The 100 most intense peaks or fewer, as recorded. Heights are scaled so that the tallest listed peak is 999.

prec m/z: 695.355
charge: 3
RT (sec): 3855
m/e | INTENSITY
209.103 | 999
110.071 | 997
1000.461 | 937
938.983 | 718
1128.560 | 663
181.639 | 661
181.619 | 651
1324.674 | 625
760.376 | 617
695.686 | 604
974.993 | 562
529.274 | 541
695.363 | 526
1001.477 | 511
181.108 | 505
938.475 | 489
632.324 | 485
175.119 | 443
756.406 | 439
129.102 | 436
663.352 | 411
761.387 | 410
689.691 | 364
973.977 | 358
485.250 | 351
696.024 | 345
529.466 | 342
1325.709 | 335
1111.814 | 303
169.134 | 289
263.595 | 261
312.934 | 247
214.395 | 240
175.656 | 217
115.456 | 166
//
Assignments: 110.071: imm. H, 175.119: y1, 181.108: a2, 209.103: b2, 485.250: b4, 529.274: y5, 632.324: b5, 689.691: prec-NH3 3+, 756.406: y7, 760.376: b6, 938.475: y16 2+, 938.983: y16 2+ M+1, 1000.461: y9, 1128.560: y10, 1324.674: y12
ID: HAYIFQPVKDENLAAPDR (almost certain, 99%)
Calculated mass: 2083.0487 Da
Intensity explained: 54%
Backbone bonds with an ion: 9 of 17
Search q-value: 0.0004
Precursor neutral mass: 2083.043 Da

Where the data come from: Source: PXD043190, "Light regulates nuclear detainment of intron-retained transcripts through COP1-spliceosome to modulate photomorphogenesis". Sample from Arabidopsis thaliana. Recorded for this sample: genotype: DCS1 overexpression (YFP tag); treatment: immunoprecipitation bait DCS1 (YFP tag). Digestion protease: trypsin. Peptides were fragmented with HCD and the spectra were recorded on Orbitrap Fusion.